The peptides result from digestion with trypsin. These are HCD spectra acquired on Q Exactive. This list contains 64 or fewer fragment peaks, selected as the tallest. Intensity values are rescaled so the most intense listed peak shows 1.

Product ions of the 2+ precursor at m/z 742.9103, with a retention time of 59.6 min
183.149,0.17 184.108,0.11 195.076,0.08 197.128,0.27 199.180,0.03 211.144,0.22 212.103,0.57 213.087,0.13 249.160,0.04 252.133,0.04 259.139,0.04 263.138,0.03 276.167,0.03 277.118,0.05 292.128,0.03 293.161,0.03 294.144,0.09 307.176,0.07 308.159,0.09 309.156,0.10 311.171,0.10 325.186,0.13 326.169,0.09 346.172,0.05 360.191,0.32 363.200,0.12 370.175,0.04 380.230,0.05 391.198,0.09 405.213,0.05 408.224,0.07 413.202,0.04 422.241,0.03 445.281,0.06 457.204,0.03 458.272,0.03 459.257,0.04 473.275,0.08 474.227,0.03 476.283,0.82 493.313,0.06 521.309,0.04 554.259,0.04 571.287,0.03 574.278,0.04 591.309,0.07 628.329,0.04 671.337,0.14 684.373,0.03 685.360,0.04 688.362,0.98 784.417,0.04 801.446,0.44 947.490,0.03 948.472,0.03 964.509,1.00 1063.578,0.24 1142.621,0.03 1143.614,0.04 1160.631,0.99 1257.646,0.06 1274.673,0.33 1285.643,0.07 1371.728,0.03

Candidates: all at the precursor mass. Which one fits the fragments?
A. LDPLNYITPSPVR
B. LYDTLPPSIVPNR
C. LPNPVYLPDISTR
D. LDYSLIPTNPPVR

C fits best. Matching b and y ions: 3 for A, 1 for B, 16 for C and 1 for D.

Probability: 0.99
Annotated peaks:
- 183.149: a2+
- 184.108: PN-CO internal
- 197.128: PV internal
- 211.144: b2+
- 212.103: PN internal
- 213.087: PD internal
- 259.139: y2-NH3+
- 263.138: VY internal
- 276.167: y2+
- 307.176: b3-H2O+
- 308.159: b3-NH3+
- 309.156: PNP internal
- 311.171: NPV internal
- 325.186: b3+
- 326.169: LPD internal
- 346.172: y3-NH3+
- 360.191: PVY internal
- 363.200: y3+
- 405.213: b4-NH3+
- 408.224: PNPV internal
- 413.202: PDIS internal
- 422.241: b4+
- 458.272: y4-H2O+
- 459.257: y4-NH3+
- 473.275: PVYL internal
- 476.283: y4+
- 493.313: a5+
- 521.309: b5+
- 571.287: PNPVY internal
- 574.278: y5-NH3+
- 591.309: y5+
- 671.337: y6-NH3+
- 684.373: b6+
- 685.360: PVYLPD internal
- 688.362: y6+
- 784.417: y7-NH3+
- 801.446: y7+
- 947.490: y8-NH3+
- 964.509: y8+
- 1063.578: y9+
- 1142.621: y10-H2O+
- 1143.614: y10-NH3+
- 1160.631: y10+
- 1257.646: y11-NH3+
- 1274.673: y11+
- 1371.728: y12+